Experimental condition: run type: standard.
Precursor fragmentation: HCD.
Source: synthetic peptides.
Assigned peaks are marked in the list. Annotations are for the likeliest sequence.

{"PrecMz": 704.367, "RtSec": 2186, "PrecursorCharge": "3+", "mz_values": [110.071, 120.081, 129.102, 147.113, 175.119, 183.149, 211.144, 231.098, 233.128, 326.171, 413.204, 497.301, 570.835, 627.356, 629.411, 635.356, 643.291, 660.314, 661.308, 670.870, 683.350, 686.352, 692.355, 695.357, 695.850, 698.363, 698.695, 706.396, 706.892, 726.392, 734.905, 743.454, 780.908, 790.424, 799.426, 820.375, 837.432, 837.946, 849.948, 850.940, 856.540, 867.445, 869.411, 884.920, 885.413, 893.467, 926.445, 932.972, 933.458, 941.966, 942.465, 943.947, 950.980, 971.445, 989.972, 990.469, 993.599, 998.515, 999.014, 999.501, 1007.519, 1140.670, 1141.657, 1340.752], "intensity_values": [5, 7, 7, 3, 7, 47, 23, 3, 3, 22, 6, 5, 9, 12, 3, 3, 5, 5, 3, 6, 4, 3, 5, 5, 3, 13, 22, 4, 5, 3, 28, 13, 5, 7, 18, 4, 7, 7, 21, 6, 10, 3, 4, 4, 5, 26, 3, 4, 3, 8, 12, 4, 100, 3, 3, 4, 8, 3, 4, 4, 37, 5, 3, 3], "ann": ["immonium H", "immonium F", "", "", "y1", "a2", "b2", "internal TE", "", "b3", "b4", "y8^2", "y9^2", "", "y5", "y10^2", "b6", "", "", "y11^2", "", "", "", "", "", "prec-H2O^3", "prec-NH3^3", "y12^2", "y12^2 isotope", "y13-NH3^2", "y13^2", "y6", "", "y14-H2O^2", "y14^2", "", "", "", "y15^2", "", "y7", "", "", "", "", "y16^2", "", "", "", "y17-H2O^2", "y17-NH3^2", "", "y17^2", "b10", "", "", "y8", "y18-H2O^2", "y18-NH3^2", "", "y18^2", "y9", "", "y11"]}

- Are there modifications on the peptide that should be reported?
  Negative.

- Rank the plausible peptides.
  PLDSTEGAAEFHLNNLKVR
Confidence: 0.99

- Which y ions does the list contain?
  y1, y5, y6, y7, y8, y9, y10, y11, y12, y13, y14, y15, y16, y17 and y18.